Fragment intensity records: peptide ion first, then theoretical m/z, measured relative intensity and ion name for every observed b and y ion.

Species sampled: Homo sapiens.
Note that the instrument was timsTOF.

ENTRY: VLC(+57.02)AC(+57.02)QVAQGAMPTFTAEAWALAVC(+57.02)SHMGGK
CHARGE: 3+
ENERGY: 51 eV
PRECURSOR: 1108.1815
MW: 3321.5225
│ Peak m/z │ I │ label │
│ 261.156 │ 779 │ y3 │
│ 373.190 │ 841 │ b3 │
│ 392.196 │ 734 │ y4 │
│ 444.228 │ 690 │ b4 │
│ 530.257 │ 345 │ y10²⁺ │
│ 604.258 │ 584 │ b5 │
│ 658.816 │ 1000 │ y12²⁺ │
│ 694.334 │ 779 │ y13²⁺ │
│ 732.317 │ 513 │ b6 │
│ 776.318 │ 372 │ y7 │
│ 831.385 │ 672 │ b7 │
│ 875.386 │ 257 │ y8 │
│ 902.422 │ 478 │ b8 │
│ 946.423 │ 602 │ y9 │
│ 1017.482 │ 602 │ y19²⁺ │
│ 1030.481 │ 522 │ b9 │
│ 1059.507 │ 274 │ y10 │
│ 1118.521 │ 549 │ y21²⁺ │
│ 1130.545 │ 566 │ y11 │
│ 1158.539 │ 336 │ b11 │
│ 1246.580 │ 788 │ y24²⁺ │
│ 1296.114 │ 664 │ y25²⁺ │
│ 1387.661 │ 354 │ y13 │

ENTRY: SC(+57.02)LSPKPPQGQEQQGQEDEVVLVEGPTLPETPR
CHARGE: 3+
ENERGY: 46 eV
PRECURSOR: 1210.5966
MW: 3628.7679
│ Peak m/z │ I │ label │
│ 373.219 │ 965 │ y3 │
│ 599.315 │ 487 │ y5 │
│ 673.334 │ 97 │ b6 │
│ 910.499 │ 292 │ y8 │
│ 967.521 │ 655 │ y9 │
│ 997.947 │ 912 │ b18²⁺ │
│ 1062.469 │ 682 │ b19²⁺ │
│ 1096.563 │ 292 │ y10 │
│ 1112.003 │ 540 │ b20²⁺ │
│ 1161.537 │ 637 │ b21²⁺ │
│ 1195.632 │ 195 │ y11 │
│ 1218.079 │ 593 │ b22²⁺ │
│ 1225.606 │ 80 │ y22²⁺ │
│ 1267.613 │ 1000 │ b23²⁺ │
│ 1308.716 │ 168 │ y12 │
│ 1407.784 │ 372 │ y13 │

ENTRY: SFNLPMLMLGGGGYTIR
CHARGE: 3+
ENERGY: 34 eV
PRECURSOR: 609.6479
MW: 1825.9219
│ Peak m/z │ I │ label │
│ 552.314 │ 859 │ y4 │
│ 609.336 │ 728 │ y5 │
│ 666.357 │ 707 │ y6 │
│ 723.378 │ 239 │ y7 │
│ 780.400 │ 1000 │ y8 │

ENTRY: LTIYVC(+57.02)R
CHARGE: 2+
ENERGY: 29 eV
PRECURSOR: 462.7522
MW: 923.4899
│ Peak m/z │ I │ label │
│ 335.150 │ 110 │ y2 │
│ 434.218 │ 331 │ y3 │
│ 597.281 │ 1000 │ y4 │
│ 710.365 │ 308 │ y5 │
│ 750.385 │ 155 │ b6 │
│ 811.413 │ 296 │ y6 │

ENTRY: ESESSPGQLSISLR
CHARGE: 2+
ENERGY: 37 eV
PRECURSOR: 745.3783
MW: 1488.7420
│ Peak m/z │ I │ label │
│ 375.235 │ 628 │ y3 │
│ 575.351 │ 1000 │ y5 │
│ 915.405 │ 129 │ b9 │
│ 970.568 │ 872 │ y9 │
│ 1057.600 │ 872 │ y10 │
│ 1144.632 │ 443 │ y11 │

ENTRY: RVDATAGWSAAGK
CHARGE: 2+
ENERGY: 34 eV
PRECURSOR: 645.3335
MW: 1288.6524
│ Peak m/z │ I │ label │
│ 275.171 │ 930 │ y3 │
│ 346.208 │ 100 │ y4 │
│ 433.241 │ 680 │ y5 │
│ 442.241 │ 1000 │ b4 │
│ 543.289 │ 500 │ b5 │
│ 614.326 │ 690 │ b6 │
│ 671.347 │ 740 │ b7 │
│ 676.341 │ 630 │ y7 │
│ 944.458 │ 900 │ b9 │
│ 1015.496 │ 720 │ b10 │
│ 1034.490 │ 580 │ y11 │
│ 1086.533 │ 430 │ b11 │
│ 1133.559 │ 540 │ y12 │
│ 1143.554 │ 550 │ b12 │